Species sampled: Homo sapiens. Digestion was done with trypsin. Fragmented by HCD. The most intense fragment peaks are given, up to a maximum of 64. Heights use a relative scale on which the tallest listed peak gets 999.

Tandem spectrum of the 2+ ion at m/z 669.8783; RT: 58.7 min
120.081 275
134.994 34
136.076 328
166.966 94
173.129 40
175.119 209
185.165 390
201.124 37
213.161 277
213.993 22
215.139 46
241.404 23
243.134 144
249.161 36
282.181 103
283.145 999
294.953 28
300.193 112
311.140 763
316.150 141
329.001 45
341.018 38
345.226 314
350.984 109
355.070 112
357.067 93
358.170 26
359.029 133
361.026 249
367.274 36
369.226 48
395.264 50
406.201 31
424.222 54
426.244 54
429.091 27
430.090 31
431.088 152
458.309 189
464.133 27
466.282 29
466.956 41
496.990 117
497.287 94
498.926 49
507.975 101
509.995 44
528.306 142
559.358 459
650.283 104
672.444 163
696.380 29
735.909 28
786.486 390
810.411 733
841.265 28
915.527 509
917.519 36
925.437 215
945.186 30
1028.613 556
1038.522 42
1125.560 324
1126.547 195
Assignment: FYLENLTLGIR, confident
Mods: none
Elemental formula: C63H99N15O17
Calculated monoisotopic mass: 1337.7343 Da
Backbone bonds with an ion: 8 of 10
Protein: Signaling lymphocytic activation molecule (SLAMF1, Q13291)
Taxon: Homo sapiens
Neutral mass: 1337.742 Da
Fragment ions:
120.081 275 immonium F
134.994 34 ?
136.076 328 immonium Y
166.966 94 ?
173.129 40 ?
175.119 209 y1
185.165 390 ?
201.124 37 ?
213.161 277 ?
213.993 22 ?
215.139 46 int(LT)
241.404 23 ?
243.134 144 int(LE)
249.161 36 ?
282.181 103 ?
283.145 999 a2
294.953 28 ?
300.193 112 ?
311.140 763 b2
316.150 141 ?
329.001 45 ?
341.018 38 ?
345.226 314 y3
350.984 109 ?
355.070 112 ?
357.067 93 ?
358.170 26 ?
359.029 133 ?
361.026 249 ?
367.274 36 ?
369.226 48 ?
395.264 50 ?
406.201 31 int(YLE)
424.222 54 b3
426.244 54 ?
429.091 27 ?
430.090 31 ?
431.088 152 ?
458.309 189 y4
464.133 27 ?
466.282 29 ?
466.956 41 ?
496.990 117 ?
497.287 94 ?
498.926 49 ?
507.975 101 ?
509.995 44 ?
528.306 142 ?
559.358 459 y5
650.283 104 b5-NH3
672.444 163 y6
696.380 29 ?
735.909 28 ?
786.486 390 y7
810.411 733 ?
841.265 28 ?
915.527 509 y8
917.519 36 ?
925.437 215 ?
945.186 30 ?
1028.613 556 y9
1038.522 42 ?
1125.560 324 ?
1126.547 195 ?